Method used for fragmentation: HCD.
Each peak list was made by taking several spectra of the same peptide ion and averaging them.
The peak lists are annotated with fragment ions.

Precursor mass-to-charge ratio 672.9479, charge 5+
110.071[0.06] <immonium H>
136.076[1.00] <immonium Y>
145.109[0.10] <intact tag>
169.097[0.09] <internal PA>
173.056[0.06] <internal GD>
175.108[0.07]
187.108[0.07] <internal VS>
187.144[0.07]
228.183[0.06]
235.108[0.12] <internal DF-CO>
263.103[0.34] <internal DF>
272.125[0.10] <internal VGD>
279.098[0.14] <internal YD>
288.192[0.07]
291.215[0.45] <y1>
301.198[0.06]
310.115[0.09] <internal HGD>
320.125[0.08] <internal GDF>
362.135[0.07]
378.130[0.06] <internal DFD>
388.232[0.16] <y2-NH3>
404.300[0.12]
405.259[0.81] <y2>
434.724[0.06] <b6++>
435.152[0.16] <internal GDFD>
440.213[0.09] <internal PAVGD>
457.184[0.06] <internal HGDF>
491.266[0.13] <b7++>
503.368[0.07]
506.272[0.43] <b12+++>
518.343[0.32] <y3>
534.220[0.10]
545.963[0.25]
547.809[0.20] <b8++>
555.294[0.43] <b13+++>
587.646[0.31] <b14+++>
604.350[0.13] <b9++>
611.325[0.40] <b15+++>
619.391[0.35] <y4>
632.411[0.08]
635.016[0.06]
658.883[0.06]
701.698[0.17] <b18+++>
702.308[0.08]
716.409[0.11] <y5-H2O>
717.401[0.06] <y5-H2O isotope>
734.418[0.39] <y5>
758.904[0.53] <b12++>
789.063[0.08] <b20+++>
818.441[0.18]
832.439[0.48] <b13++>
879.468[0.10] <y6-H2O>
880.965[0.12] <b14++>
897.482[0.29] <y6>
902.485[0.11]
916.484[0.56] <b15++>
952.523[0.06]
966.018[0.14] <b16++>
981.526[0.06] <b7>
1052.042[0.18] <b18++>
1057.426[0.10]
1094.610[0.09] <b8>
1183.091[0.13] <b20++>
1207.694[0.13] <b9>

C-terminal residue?
Lysine, K.

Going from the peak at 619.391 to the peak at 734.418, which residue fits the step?
The interval measures 115.027 and matches aspartate (D), residue mass 115.027.

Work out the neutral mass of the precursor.
3359.703 Da, which is the difference m/z − 1.00728 multiplied by 5.

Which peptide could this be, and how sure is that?
[iTRAQ4plex]-EDRVSHLLIHGDFPAVGDFDVYDTLNK[iTRAQ4plex]
Reliability: confident, 99%

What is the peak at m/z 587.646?
m/z 587.646 = b14+++; the first 14 residues (EDRVSHLLIHGDFP), charge 3+.

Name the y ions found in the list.
y1, y2, y3, y4, y5 and y6.

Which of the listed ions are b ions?
b6, b7, b8, b9, b12, b13, b14, b15, b16, b18 and b20.

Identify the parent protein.
Purine nucleoside phosphorylase (PNP, Q8I3X4), residues 114 to 140.